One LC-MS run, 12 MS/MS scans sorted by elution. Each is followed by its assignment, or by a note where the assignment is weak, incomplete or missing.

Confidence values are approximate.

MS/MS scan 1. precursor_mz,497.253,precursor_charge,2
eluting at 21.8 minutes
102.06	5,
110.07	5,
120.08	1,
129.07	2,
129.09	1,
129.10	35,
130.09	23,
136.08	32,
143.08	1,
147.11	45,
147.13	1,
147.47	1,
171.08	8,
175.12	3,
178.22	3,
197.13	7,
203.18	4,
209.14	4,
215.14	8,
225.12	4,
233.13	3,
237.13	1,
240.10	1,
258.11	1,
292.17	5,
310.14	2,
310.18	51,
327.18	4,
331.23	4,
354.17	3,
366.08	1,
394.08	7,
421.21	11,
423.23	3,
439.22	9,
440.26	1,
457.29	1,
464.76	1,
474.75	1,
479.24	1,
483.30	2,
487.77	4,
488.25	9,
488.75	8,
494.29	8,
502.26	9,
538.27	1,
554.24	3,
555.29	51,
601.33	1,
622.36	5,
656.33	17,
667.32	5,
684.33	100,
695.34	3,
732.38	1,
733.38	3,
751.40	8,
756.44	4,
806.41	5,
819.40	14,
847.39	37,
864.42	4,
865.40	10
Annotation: 684.33 = b_5; 555.29 = b_4; 310.18 = y_2; 147.11 = y_1; 847.39 = b_6; 129.10 = y_1-H2O; 136.08 = imm. Y; 130.09 = y_1-NH3; 656.33 = a_5; 819.40 = a_6; 421.21 = y_3-H2O; 439.22 = y_3; 488.25 = prec-H2O^2; 171.08 = b_1; 292.17 = y_2-H2O; 102.06 = imm. E; 806.41 = y_6-NH3; 667.32 = y_5; 327.18 = b_2; 554.24 = y_4; 423.23 = b_3-NH3; 440.26 = b_3; 143.08 = a_1
Peptide candidates:
- (ac)-QRLDEYK	probable
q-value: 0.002 | Neutral mass: 992.491 Da | Order not shown by the fragments: none

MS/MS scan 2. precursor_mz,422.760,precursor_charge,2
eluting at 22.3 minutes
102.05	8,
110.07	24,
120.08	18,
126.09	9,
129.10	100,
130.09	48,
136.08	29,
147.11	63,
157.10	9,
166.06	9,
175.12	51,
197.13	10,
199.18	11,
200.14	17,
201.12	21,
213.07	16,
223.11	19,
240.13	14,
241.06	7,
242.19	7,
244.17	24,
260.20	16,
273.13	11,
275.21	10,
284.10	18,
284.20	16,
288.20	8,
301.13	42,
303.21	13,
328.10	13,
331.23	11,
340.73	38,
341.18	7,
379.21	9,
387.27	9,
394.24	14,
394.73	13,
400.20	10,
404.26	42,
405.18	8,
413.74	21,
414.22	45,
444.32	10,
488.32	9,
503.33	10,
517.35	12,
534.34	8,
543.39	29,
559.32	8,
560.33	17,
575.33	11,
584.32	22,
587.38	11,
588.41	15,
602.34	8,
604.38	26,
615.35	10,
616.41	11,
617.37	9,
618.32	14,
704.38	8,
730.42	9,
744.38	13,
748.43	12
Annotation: 129.10 = y_1-H2O; 147.11 = y_1; 130.09 = y_1-NH3; 301.13 = b_2; 340.73 = y_6^2; 136.08 = imm. Y; 543.39 = y_5; 110.07 = imm. H; 584.32 = b_5; 413.74 = prec-NH3^2; 260.20 = y_2; 284.20 = internal VIA; 331.23 = y_3; 273.13 = a_2; 400.20 = b_3; 444.32 = y_4; 242.19 = y_2-H2O
Peptide candidates:
- YHVIAIK picked at isotope +1	secure
Neutral mass: 843.505 Da (M+1 peak) | Order not shown by the fragments: none

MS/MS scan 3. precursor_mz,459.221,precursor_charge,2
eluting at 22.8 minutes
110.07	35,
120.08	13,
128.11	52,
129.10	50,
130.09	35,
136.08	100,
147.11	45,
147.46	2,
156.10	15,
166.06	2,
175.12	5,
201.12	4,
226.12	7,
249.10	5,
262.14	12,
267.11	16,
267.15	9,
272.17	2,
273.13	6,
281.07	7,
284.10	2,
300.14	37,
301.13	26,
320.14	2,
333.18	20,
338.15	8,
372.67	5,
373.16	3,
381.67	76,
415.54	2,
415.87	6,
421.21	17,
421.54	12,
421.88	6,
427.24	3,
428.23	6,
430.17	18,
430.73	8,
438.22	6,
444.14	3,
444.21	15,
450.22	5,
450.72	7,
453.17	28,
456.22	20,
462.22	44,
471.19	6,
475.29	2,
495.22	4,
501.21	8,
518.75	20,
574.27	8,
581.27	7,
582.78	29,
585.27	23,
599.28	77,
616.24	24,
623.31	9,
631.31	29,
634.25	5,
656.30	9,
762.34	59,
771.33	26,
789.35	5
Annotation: 136.08 = imm. Y; 599.28 = y_5; 381.67 = y_6^2; 762.34 = y_6; 128.11 = a_1; 129.10 = y_1-H2O; 147.11 = y_1; 462.22 = y_4; 300.14 = y_5^2; 110.07 = imm. H; 130.09 = y_1-NH3; 453.17 = internal HEAD; 301.13 = internal YH; 771.33 = b_6; 585.27 = b_4; 333.18 = y_3; 456.22 = b_3; 430.17 = internal YHE; 267.11 = internal HE; 156.10 = b_1; 444.21 = y_4-H2O; 262.14 = y_2; 501.21 = internal YHEA; 338.15 = internal HEA; 581.27 = y_5-H2O; 273.13 = internal YH-CO; 428.23 = a_3; 249.10 = internal HE-H2O; 372.67 = y_6-H2O^2; 373.16 = y_6-NH3^2; 320.14 = internal HEA-H2O
Peptide candidates:
- (ac)-LYHEADK	probable
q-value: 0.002 | Neutral mass: 916.427 Da | Order not shown by the fragments: none

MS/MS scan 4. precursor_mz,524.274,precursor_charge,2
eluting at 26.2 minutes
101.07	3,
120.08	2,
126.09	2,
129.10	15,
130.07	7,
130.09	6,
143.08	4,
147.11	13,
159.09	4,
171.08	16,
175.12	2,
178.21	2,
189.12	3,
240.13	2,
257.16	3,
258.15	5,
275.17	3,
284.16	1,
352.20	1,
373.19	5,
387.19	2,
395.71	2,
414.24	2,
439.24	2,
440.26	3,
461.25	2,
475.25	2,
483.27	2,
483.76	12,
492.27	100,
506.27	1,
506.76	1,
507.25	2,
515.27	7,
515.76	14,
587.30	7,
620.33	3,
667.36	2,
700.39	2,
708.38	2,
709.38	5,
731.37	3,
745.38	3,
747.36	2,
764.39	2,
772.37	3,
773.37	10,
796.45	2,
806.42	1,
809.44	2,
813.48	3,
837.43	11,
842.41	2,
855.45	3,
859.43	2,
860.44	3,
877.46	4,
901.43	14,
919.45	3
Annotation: 492.27 = prec-CH4SO^2; 171.08 = b_1; 129.10 = y_1-H2O; 515.76 = prec-NH3^2; 901.43 = b_6; 147.11 = y_1; 837.43 = b_6-CH4SO; 773.37 = b_5; 587.30 = b_4; 515.27 = prec-H2O^2; 130.09 = y_1-NH3; 709.38 = b_5-CH4SO; 258.15 = y_2-NH3; 877.46 = y_6; 159.09 = imm. W; 143.08 = a_1; 813.48 = y_6-CH4SO; 745.38 = a_5; 101.07 = imm. Q; 257.16 = y_2-H2O; 275.17 = y_2; 440.26 = b_3; 439.24 = y_6^2; 764.39 = y_5; 387.19 = b_5^2; 747.36 = y_5-NH3; 461.25 = y_3; 700.39 = y_5-CH4SO; 284.16 = b_2
Peptide candidates:
- (ac)-QLRM(ox)WQK	probable
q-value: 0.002 | Neutral mass: 1046.533 Da | Order not shown by the fragments: none

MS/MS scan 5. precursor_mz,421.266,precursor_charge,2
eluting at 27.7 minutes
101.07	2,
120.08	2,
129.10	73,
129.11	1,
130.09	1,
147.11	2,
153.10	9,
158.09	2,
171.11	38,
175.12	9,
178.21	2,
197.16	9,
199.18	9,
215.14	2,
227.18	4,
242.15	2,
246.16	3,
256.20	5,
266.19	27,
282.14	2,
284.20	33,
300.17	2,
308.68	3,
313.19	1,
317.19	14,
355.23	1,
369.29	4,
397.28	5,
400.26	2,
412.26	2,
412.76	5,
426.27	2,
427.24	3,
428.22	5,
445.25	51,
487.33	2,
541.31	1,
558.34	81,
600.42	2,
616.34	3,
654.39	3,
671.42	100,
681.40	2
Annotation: 671.42 = y_6; 558.34 = y_5; 445.25 = y_4; 171.11 = b_1; 284.20 = b_2; 266.19 = b_2-H2O; 317.19 = y_3; 175.12 = y_1; 199.18 = internal LL-CO; 256.20 = a_2; 428.22 = y_4-NH3; 397.28 = b_3; 369.29 = a_3; 227.18 = internal LL; 427.24 = y_4-H2O; 246.16 = y_2; 654.39 = y_6-NH3; 412.26 = prec-H2O^2; 158.09 = y_1-NH3; 300.17 = y_3-NH3; 426.27 = internal LLQA; 242.15 = internal LQ; 101.07 = imm. Q; 355.23 = internal LLQ; 541.31 = y_5-NH3; 313.19 = internal LQA
Peptide candidates:
- (ac)-KLLQAAR	probable
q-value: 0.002 | Neutral mass: 840.517 Da | Order not shown by the fragments: none

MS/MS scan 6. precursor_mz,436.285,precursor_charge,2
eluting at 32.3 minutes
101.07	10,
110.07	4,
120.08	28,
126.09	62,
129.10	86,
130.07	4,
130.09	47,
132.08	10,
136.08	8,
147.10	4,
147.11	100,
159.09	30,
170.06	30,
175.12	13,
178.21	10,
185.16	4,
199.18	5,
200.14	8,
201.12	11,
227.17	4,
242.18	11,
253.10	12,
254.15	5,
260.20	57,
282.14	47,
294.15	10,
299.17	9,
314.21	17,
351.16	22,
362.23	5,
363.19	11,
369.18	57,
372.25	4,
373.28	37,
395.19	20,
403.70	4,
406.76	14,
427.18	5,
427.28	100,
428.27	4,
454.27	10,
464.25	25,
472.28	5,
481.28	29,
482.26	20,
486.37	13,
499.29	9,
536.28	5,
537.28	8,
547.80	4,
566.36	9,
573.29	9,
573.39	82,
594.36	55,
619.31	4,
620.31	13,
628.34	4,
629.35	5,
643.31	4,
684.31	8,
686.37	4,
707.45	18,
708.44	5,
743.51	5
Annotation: no assignments
Peptide candidates: no peptide assigned
Neutral mass: 870.555 Da

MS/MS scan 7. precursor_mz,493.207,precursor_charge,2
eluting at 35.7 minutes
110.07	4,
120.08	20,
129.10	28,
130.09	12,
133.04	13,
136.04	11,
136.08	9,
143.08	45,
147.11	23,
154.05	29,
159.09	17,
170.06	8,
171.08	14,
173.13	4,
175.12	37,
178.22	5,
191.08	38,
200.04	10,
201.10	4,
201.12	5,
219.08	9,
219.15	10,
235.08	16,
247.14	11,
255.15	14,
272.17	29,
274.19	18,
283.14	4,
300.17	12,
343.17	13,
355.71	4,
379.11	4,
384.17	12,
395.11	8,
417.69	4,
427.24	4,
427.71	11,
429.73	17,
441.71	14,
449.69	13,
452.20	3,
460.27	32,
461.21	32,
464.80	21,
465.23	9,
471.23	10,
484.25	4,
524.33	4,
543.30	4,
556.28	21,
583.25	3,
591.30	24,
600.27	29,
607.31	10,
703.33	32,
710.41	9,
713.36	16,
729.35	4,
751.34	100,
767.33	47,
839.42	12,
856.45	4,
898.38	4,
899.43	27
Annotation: 767.33 = y_5; 191.08 = a_2; 175.12 = y_1; 460.27 = y_3; 703.33 = y_5-CH4SO; 461.21 = prec-CH4SO^2; 274.19 = y_2; 159.09 = imm. W; 133.04 = imm. C(cam); 449.69 = y_6^2; 384.17 = y_5^2; 607.31 = y_4; 219.08 = b_2; 543.30 = y_4-CH4SO; 417.69 = y_6-CH4SO^2; 379.11 = b_3; 898.38 = y_6
Peptide candidates:
- SMC(cam)M(ox)WVR	favoured
- SM(ox)C(cam)MWVR	outside chance
Too few site-determining ions to place the modification firmly.
Neutral mass: 984.399 Da

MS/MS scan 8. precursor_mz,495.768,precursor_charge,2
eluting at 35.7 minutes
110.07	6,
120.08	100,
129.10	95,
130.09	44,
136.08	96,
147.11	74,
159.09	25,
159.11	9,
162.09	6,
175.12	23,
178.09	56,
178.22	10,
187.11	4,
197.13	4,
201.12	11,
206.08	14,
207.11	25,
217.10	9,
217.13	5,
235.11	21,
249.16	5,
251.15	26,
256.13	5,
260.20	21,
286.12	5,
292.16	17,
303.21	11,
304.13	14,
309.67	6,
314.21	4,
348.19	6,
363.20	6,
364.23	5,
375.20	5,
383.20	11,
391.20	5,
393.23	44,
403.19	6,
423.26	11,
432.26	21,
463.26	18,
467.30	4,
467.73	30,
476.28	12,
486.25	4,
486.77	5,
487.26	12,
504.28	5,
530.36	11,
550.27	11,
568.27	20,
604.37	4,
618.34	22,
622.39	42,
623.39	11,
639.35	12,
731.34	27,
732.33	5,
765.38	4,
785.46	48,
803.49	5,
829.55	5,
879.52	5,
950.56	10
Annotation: 136.08 = imm. Y; 129.10 = y_1-H2O; 147.11 = y_1; 178.09 = a_1; 785.46 = y_6; 393.23 = y_6^2; 130.09 = y_1-NH3; 622.39 = y_5; 731.34 = b_5; 207.11 = internal AY-CO; 235.11 = internal AY; 260.20 = y_2; 568.27 = b_4; 292.16 = internal YK; 206.08 = b_1; 476.28 = y_4-H2O; 487.26 = prec-NH3^2; 550.27 = b_4-H2O; 423.26 = y_3; 348.19 = internal AYL; 363.20 = internal YKA
Peptide candidates:
- (ac)-YYKAYLK	probable
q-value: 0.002 | Neutral mass: 989.521 Da | Order not shown by the fragments: K3-A4

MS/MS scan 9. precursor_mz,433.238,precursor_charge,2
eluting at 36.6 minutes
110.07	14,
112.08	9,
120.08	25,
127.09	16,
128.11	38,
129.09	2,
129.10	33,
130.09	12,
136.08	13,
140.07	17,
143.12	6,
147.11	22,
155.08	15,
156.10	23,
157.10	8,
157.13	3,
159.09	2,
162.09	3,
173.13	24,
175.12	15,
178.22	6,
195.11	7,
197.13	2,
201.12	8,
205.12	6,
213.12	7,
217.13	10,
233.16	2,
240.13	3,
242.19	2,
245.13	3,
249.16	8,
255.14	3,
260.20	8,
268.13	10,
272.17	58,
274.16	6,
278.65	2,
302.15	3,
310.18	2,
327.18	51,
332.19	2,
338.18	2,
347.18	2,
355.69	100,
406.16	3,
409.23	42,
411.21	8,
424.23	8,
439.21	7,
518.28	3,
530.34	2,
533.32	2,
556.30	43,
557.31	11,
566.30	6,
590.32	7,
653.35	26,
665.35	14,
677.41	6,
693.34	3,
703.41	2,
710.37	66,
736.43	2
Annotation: 355.69 = y_6^2; 710.37 = y_6; 272.17 = y_2; 327.18 = y_5^2; 556.30 = y_4; 409.23 = y_3; 128.11 = a_1; 653.35 = y_5; 120.08 = imm. F; 156.10 = b_1; 127.09 = internal GP-CO; 175.12 = y_1; 155.08 = internal GP; 110.07 = imm. H; 217.13 = internal PF-CO; 424.23 = prec-H2O^2; 213.12 = b_2; 195.11 = b_2-H2O; 255.14 = y_2-NH3; 245.13 = internal PF; 693.34 = y_6-NH3; 302.15 = internal GPF; 278.65 = y_4^2; 347.18 = y_6-NH3^2; 310.18 = b_3
Peptide candidates:
- (ac)-LGPFHPR	probable
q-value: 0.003 | Neutral mass: 864.461 Da | Order not shown by the fragments: none

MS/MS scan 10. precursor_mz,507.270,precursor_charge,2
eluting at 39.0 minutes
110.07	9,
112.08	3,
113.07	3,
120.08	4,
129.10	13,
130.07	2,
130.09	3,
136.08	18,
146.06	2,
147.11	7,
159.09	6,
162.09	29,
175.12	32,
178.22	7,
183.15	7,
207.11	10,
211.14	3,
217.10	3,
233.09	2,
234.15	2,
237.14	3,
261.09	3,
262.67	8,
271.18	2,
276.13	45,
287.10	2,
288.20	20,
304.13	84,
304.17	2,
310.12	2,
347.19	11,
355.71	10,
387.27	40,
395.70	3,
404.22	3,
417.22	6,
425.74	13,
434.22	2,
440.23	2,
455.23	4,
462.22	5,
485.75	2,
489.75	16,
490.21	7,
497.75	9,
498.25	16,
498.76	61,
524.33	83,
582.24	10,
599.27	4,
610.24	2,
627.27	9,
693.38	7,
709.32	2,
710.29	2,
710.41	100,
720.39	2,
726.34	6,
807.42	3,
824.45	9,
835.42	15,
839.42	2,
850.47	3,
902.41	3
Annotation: 710.41 = y_5; 304.13 = b_2; 524.33 = y_4; 498.76 = prec-NH3^2; 276.13 = a_2; 387.27 = y_3; 175.12 = y_1; 162.09 = a_1; 288.20 = y_2; 136.08 = imm. Y; 347.19 = y_5-NH3^2; 355.71 = y_5^2; 110.07 = imm. H; 824.45 = y_6; 627.27 = b_4; 262.67 = y_4^2; 490.21 = b_3; 693.38 = y_5-NH3; 726.34 = b_5; 159.09 = imm. W; 462.22 = a_3; 599.27 = a_4; 807.42 = y_6-NH3; 404.22 = y_6-NH3^2; 237.14 = internal HV; 839.42 = b_6; 610.24 = b_4-NH3; 287.10 = b_2-NH3; 271.18 = y_2-NH3
Peptide candidates:
- (+26)-YNWHVLR	favoured
Neutral mass: 1012.525 Da

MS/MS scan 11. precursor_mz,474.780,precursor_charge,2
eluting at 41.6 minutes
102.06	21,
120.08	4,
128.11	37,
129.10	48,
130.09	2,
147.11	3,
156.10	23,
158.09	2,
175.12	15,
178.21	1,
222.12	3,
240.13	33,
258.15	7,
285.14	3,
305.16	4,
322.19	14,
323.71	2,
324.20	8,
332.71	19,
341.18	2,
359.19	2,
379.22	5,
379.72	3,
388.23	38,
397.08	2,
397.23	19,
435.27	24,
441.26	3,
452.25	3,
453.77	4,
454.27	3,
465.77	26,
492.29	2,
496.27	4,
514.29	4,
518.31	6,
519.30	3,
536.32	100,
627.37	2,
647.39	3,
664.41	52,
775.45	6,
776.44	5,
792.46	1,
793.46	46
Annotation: 536.32 = y_4; 664.41 = y_5; 793.46 = y_6; 388.23 = y_6-H2O^2; 128.11 = a_1; 240.13 = internal EK-H2O; 465.77 = prec-H2O^2; 435.27 = y_3; 156.10 = b_1; 102.06 = imm. E; 397.23 = y_6^2; 332.71 = y_5^2; 175.12 = y_1; 322.19 = y_2; 324.20 = y_5-NH3^2; 258.15 = internal EK; 775.45 = y_6-H2O; 518.31 = y_4-H2O; 514.29 = b_4; 305.16 = y_2-NH3; 120.08 = imm. F; 496.27 = b_4-H2O; 285.14 = b_2; 647.39 = y_5-NH3; 158.09 = y_1-NH3; 627.37 = b_5; 323.71 = y_5-H2O^2; 359.19 = internal EKT; 341.18 = internal EKT-H2O
Peptide candidates:
- (ac)-LEKTLFR	probable
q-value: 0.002 | Neutral mass: 947.545 Da | Order not shown by the fragments: none

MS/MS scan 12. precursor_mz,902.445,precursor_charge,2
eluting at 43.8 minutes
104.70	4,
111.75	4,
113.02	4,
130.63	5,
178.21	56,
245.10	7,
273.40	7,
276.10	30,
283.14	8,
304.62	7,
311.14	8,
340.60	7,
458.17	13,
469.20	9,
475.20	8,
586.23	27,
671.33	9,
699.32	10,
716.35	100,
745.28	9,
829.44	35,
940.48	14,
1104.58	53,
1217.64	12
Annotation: 716.35 = y_6; 1104.58 = y_9; 829.44 = y_7; 276.10 = internal M(ox)Q; 586.23 = b_4; 940.48 = y_8-NH3; 458.17 = b_3; 1217.64 = y_10; 699.32 = b_5; 469.20 = internal PNEQ; 671.33 = a_5; 311.14 = b_2; 283.14 = a_2
Peptide candidates:
- FYM(ox)QIFQLPNEQTK picked at isotope +1	probable
Neutral mass: 1802.875 Da (M+1 peak) | Order not shown by the fragments: F1-Y2, F6-Q7, P9-K14

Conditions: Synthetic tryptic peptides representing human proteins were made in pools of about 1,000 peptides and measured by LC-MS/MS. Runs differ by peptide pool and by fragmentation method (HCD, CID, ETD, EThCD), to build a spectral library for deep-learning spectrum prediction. Experimental condition: run type: standard; material: synthetic tryptic peptide pool. Setup: Orbitrap Fusion ETD, HCD. Source: synthetic peptides.